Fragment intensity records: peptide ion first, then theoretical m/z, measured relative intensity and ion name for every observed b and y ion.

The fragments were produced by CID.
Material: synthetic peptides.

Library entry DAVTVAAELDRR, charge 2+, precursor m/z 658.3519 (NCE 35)
m/z 286.140 (I 2) b3+
m/z 331.220 (I 52) y2+
m/z 380.209 (I 2) y6++
m/z 387.187 (I 4) b4+
m/z 415.728 (I 2) y7++
m/z 446.247 (I 4) y3+
m/z 465.262 (I 2) y8++
m/z 486.256 (I 6) b5+
m/z 515.786 (I 5) y9++
m/z 557.293 (I 7) b6+
m/z 559.331 (I 7) y4+
m/z 565.320 (I 100) y10++
m/z 571.296 (I 5) b11++
m/z 600.838 (I 20) y11++
m/z 628.330 (I 11) b7+
m/z 688.374 (I 1) y5+
m/z 757.373 (I 9) b8+
m/z 759.411 (I 2) y6+
m/z 830.448 (I 4) y7+
m/z 870.457 (I 6) b9+
m/z 929.516 (I 1) y8+
m/z 985.484 (I 12) b10+
m/z 1030.564 (I 1) y9+
m/z 1141.585 (I 10) b11+

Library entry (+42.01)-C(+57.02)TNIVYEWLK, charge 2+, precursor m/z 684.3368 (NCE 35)
m/z 260.197 (I 3) y2+
m/z 369.695 (I 1) y5++
m/z 418.139 (I 5) b3+
m/z 419.229 (I 1) y6++
m/z 446.276 (I 11) y3+
m/z 475.771 (I 1) y7++
m/z 531.223 (I 35) b4+
m/z 532.792 (I 7) y8++
m/z 575.319 (I 13) y4+
m/z 583.316 (I 14) y9++
m/z 630.292 (I 100) b5+
m/z 738.382 (I 27) y5+
m/z 793.355 (I 10) b6+
m/z 837.451 (I 43) y6+
m/z 922.398 (I 8) b7+
m/z 950.535 (I 5) y7+
m/z 1064.578 (I 3) y8+
m/z 1108.477 (I 4) b8+
m/z 1165.625 (I 7) y9+
m/z 1221.561 (I 9) b9+

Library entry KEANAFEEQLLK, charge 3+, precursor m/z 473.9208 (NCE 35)
m/z 147.113 (I 13) y1+
m/z 187.144 (I 1) y3++
m/z 251.173 (I 1) y4++
m/z 258.145 (I 3) b2+
m/z 260.197 (I 18) y2+
m/z 315.695 (I 7) y5++
m/z 329.182 (I 3) b3+
m/z 331.169 (I 18) b6++
m/z 373.281 (I 15) y3+
m/z 380.216 (I 12) y6++
m/z 395.690 (I 43) b7++
m/z 443.225 (I 13) b4+
m/z 453.750 (I 28) y7++
m/z 460.211 (I 17) b8++
m/z 489.269 (I 6) y8++
m/z 501.340 (I 10) y4+
m/z 514.262 (I 26) b5+
m/z 524.241 (I 13) b9++
m/z 546.290 (I 10) y9++
m/z 580.783 (I 30) b10++
m/z 581.809 (I 20) y10++
m/z 630.382 (I 37) y5+
m/z 637.325 (I 100) b11++
m/z 646.330 (I 2) y11++
m/z 661.330 (I 20) b6+
m/z 759.425 (I 21) y6+
m/z 790.373 (I 7) b7+
m/z 906.493 (I 3) y7+
m/z 919.416 (I 2) b8+

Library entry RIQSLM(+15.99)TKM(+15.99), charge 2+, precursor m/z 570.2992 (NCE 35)
m/z 166.053 (I 11) y1+
m/z 294.148 (I 11) y2+
m/z 395.196 (I 22) y3+
m/z 398.251 (I 33) b3+
m/z 485.283 (I 22) b4+
m/z 487.776 (I 11) b8++
m/z 542.231 (I 44) y4+
m/z 598.367 (I 67) b5+
m/z 745.403 (I 100) b6+
m/z 846.450 (I 89) b7+
m/z 974.545 (I 67) b8+

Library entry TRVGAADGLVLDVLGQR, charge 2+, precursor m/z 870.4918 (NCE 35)
m/z 360.199 (I 2) y3+
m/z 473.283 (I 2) y4+
m/z 485.283 (I 1) b5+
m/z 527.306 (I 2) b11++
m/z 556.320 (I 3) b6+
m/z 572.352 (I 73) y5+
m/z 628.354 (I 2) y12++
m/z 671.347 (I 100) b7+
m/z 687.378 (I 6) y6+
m/z 719.407 (I 1) b15++
m/z 728.369 (I 2) b8+
m/z 783.436 (I 2) b16++
m/z 800.462 (I 7) y7+
m/z 819.968 (I 3) y16++
m/z 841.453 (I 5) b9+
m/z 899.531 (I 5) y8+
m/z 940.521 (I 4) b10+
m/z 1012.615 (I 3) y9+
m/z 1053.605 (I 6) b11+
m/z 1069.636 (I 99) y10+
m/z 1168.632 (I 74) b12+
m/z 1184.663 (I 7) y11+
m/z 1255.700 (I 4) y12+
m/z 1267.700 (I 5) b13+
m/z 1326.738 (I 2) y13+
m/z 1380.785 (I 7) b14+
m/z 1383.759 (I 4) y14+
m/z 1437.806 (I 2) b15+
m/z 1482.828 (I 7) y15+
m/z 1565.865 (I 4) b16+

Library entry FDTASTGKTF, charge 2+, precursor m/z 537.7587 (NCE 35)
m/z 166.086 (I 21) y1+
m/z 263.103 (I 44) b2+
m/z 267.134 (I 28) y2+
m/z 277.153 (I 4) y5++
m/z 356.187 (I 2) y7++
m/z 364.150 (I 29) b3+
m/z 395.229 (I 8) y3+
m/z 406.711 (I 14) y8++
m/z 435.187 (I 22) b4+
m/z 452.250 (I 42) y4+
m/z 455.219 (I 28) b9++
m/z 522.219 (I 18) b5+
m/z 553.298 (I 38) y5+
m/z 623.267 (I 14) b6+
m/z 640.330 (I 100) y6+
m/z 680.289 (I 4) b7+
m/z 711.367 (I 33) y7+
m/z 808.384 (I 35) b8+
m/z 812.415 (I 67) y8+
m/z 909.431 (I 50) b9+
m/z 927.442 (I 7) y9+

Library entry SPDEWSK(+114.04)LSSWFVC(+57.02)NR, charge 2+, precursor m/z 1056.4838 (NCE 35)
m/z 429.162 (I 9) b4+
m/z 449.193 (I 59) y3+
m/z 528.240 (I 4) y8++
m/z 529.251 (I 2) b8++
m/z 548.261 (I 53) y4+
m/z 572.767 (I 3) b9++
m/z 584.782 (I 1) y9++
m/z 615.241 (I 19) b5+
m/z 616.283 (I 7) b10++
m/z 695.329 (I 100) y5+
m/z 702.273 (I 10) b6+
m/z 705.851 (I 2) y10++
m/z 749.367 (I 8) y11++
m/z 782.857 (I 1) b12++
m/z 842.407 (I 18) y12++
m/z 881.409 (I 65) y6+
m/z 906.928 (I 42) y13++
m/z 912.406 (I 2) b14++
m/z 944.411 (I 32) b7+
m/z 964.441 (I 38) y14++
m/z 968.441 (I 75) y7+
m/z 969.428 (I 38) b15++
m/z 1012.968 (I 11) y15++
m/z 1144.527 (I 35) b9+
m/z 1168.557 (I 80) y9+
m/z 1231.559 (I 21) b10+
m/z 1410.695 (I 27) y10+
m/z 1417.638 (I 39) b11+
m/z 1497.727 (I 40) y11+
m/z 1564.707 (I 25) b12+
m/z 1663.775 (I 39) b13+
m/z 1683.806 (I 11) y12+
m/z 1812.849 (I 1) y13+
m/z 1823.806 (I 5) b14+
m/z 1927.876 (I 2) y14+
m/z 1937.849 (I 3) b15+

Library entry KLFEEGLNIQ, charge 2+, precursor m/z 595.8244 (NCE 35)
m/z 242.186 (I 3) b2+
m/z 260.160 (I 16) y2+
m/z 374.203 (I 10) y3+
m/z 389.255 (I 8) b3+
m/z 466.248 (I 6) b8++
m/z 487.287 (I 4) y4+
m/z 518.297 (I 26) b4+
m/z 522.790 (I 28) b9++
m/z 544.309 (I 12) y5+
m/z 647.340 (I 19) b5+
m/z 673.352 (I 12) y6+
m/z 704.361 (I 5) b6+
m/z 802.394 (I 9) y7+
m/z 817.445 (I 33) b7+
m/z 931.488 (I 43) b8+
m/z 949.463 (I 5) y8+
m/z 1044.572 (I 100) b9+
m/z 1062.547 (I 2) y9+

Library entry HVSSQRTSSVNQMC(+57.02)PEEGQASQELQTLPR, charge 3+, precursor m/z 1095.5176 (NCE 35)
m/z 385.256 (I 4) y3+
m/z 428.748 (I 6) y7++
m/z 442.223 (I 2) b8++
m/z 485.739 (I 4) b9++
m/z 486.303 (I 10) y4+
m/z 535.273 (I 6) b10++
m/z 536.293 (I 4) y9++
m/z 539.257 (I 4) b5+
m/z 592.294 (I 10) b11++
m/z 614.362 (I 10) y5+
m/z 656.324 (I 23) b12++
m/z 664.352 (I 6) y12++
m/z 695.358 (I 6) b6+
m/z 721.844 (I 23) b13++
m/z 727.446 (I 21) y6+
m/z 728.873 (I 17) y13++
m/z 793.394 (I 15) y14++
m/z 796.406 (I 10) b7+
m/z 801.859 (I 62) b14++
m/z 841.921 (I 38) y15++
m/z 850.386 (I 15) b15++
m/z 856.489 (I 15) y7+
m/z 883.438 (I 12) b8+
m/z 914.907 (I 19) b16++
m/z 921.936 (I 10) y16++
m/z 970.470 (I 12) b9+
m/z 979.428 (I 60) b17++
m/z 984.547 (I 25) y8+
m/z 987.456 (I 21) y17++
m/z 1007.939 (I 15) b18++
m/z 1051.486 (I 52) y18++
m/z 1069.538 (I 33) b10+
m/z 1071.579 (I 77) y9+
m/z 1107.487 (I 15) b20++
m/z 1142.616 (I 56) y10+
m/z 1151.003 (I 13) b21++
m/z 1158.041 (I 6) y20++
m/z 1183.581 (I 10) b11+
m/z 1201.557 (I 15) y21++
m/z 1215.032 (I 6) b22++
m/z 1245.073 (I 4) y22++
m/z 1270.675 (I 15) y11+
m/z 1279.553 (I 35) b23++
m/z 1295.597 (I 10) y23++
m/z 1311.640 (I 8) b12+
m/z 1327.696 (I 58) y12+
m/z 1336.095 (I 21) b24++
m/z 1373.648 (I 17) y24++
m/z 1400.125 (I 10) b25++
m/z 1437.677 (I 8) y25++
m/z 1442.681 (I 15) b13+
m/z 1450.649 (I 15) b26++
m/z 1456.739 (I 21) y13+
m/z 1481.193 (I 17) y26++
m/z 1507.191 (I 25) b27++
m/z 1524.709 (I 100) y27++
m/z 1555.717 (I 6) b28++
m/z 1574.243 (I 29) y28++
m/z 1585.782 (I 6) y14+
m/z 1602.711 (I 13) b14+
m/z 1682.834 (I 52) y15+
m/z 1699.764 (I 10) b15+
m/z 1842.865 (I 12) y16+
m/z 1957.849 (I 4) b17+
m/z 1973.906 (I 6) y17+

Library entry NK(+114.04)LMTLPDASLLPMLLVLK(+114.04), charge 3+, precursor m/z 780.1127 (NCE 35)
m/z 261.156 (I 16) y1+
m/z 293.700 (I 2) y4++
m/z 301.160 (I 2) b4++
m/z 350.242 (I 1) y5++
m/z 351.684 (I 1) b5++
m/z 357.188 (I 6) b2+
m/z 374.240 (I 29) y2+
m/z 408.226 (I 1) b6++
m/z 456.752 (I 4) b7++
m/z 464.288 (I 5) y7++
m/z 470.272 (I 4) b3+
m/z 473.308 (I 18) y3+
m/z 514.266 (I 4) b8++
m/z 520.830 (I 8) y8++
m/z 549.784 (I 3) b9++
m/z 577.372 (I 3) y9++
m/z 586.392 (I 22) y4+
m/z 593.300 (I 10) b10++
m/z 601.313 (I 7) b4+
m/z 620.888 (I 12) y10++
m/z 649.842 (I 18) b11++
m/z 656.407 (I 5) y11++
m/z 699.476 (I 12) y5+
m/z 702.360 (I 9) b5+
m/z 706.384 (I 51) b12++
m/z 713.921 (I 17) y12++
m/z 754.911 (I 8) b13++
m/z 762.447 (I 35) y13++
m/z 815.444 (I 25) b6+
m/z 818.989 (I 9) y14++
m/z 820.431 (I 4) b14++
m/z 830.517 (I 6) y6+
m/z 869.513 (I 8) y15++
m/z 876.973 (I 5) b15++
m/z 912.497 (I 5) b7+
m/z 927.570 (I 100) y7+
m/z 933.515 (I 18) b16++
m/z 935.033 (I 16) y16++
m/z 983.049 (I 55) b17++
m/z 991.575 (I 6) y17++
m/z 1027.524 (I 5) b8+
m/z 1039.591 (I 44) b18++
m/z 1040.654 (I 37) y8+
m/z 1098.561 (I 5) b9+
m/z 1112.644 (I 7) y18++
m/z 1153.738 (I 3) y9+
m/z 1185.593 (I 4) b10+
m/z 1240.770 (I 3) y10+
m/z 1298.677 (I 6) b11+
m/z 1311.807 (I 1) y11+
m/z 1411.761 (I 6) b12+

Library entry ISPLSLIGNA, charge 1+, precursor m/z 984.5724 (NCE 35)
m/z 298.176 (I 2) b3+
m/z 411.260 (I 6) b4+
m/z 487.287 (I 4) y5+
m/z 498.292 (I 6) b5+
m/z 574.320 (I 8) y6+
m/z 611.376 (I 54) b6+
m/z 724.460 (I 82) b7+
m/z 781.482 (I 24) b8+
m/z 784.456 (I 100) y8+
m/z 871.488 (I 2) y9+
m/z 895.525 (I 45) b9+

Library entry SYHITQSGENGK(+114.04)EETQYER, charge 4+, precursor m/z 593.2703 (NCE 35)
m/z 175.119 (I 3) y1+
m/z 234.116 (I 3) y3++
m/z 251.103 (I 2) b2+
m/z 298.145 (I 6) y4++
m/z 301.650 (I 4) b5++
m/z 304.162 (I 10) y2+
m/z 348.669 (I 25) y5++
m/z 365.680 (I 10) b6++
m/z 388.162 (I 7) b3+
m/z 409.196 (I 6) b7++
m/z 413.190 (I 3) y6++
m/z 418.530 (I 2) y9+++
m/z 437.706 (I 11) b8++
m/z 456.544 (I 15) y10+++
m/z 467.225 (I 64) y3+
m/z 472.888 (I 7) b12+++
m/z 477.712 (I 4) y7++
m/z 499.559 (I 8) y11+++
m/z 501.246 (I 10) b4+
m/z 502.228 (I 31) b9++
m/z 515.902 (I 8) b13+++
m/z 518.566 (I 9) y12+++
m/z 547.576 (I 34) y13+++
m/z 559.249 (I 55) b10++
m/z 587.760 (I 1) b11++
m/z 598.781 (I 8) y8++
m/z 602.293 (I 8) b5+
m/z 623.945 (I 13) y15+++
m/z 627.291 (I 33) y9++
m/z 635.285 (I 11) b16+++
m/z 661.640 (I 5) y16+++
m/z 684.313 (I 100) y10++
m/z 689.640 (I 5) b17+++
m/z 696.331 (I 21) y5+
m/z 707.326 (I 37) y17+++
m/z 708.829 (I 19) b12++
m/z 730.352 (I 16) b6+
m/z 732.654 (I 8) b18+++
m/z 748.834 (I 19) y11++
m/z 761.681 (I 4) y18+++
m/z 773.350 (I 19) b13++
m/z 777.345 (I 20) y12++
m/z 817.384 (I 12) b7+
m/z 820.861 (I 49) y13++
m/z 825.374 (I 9) y6+
m/z 837.871 (I 30) b14++
m/z 874.405 (I 6) b8+
m/z 884.890 (I 2) y14++
m/z 888.395 (I 14) b15++
m/z 935.414 (I 2) y15++
m/z 952.424 (I 7) b16++
m/z 954.416 (I 3) y7+
m/z 1003.448 (I 9) b9+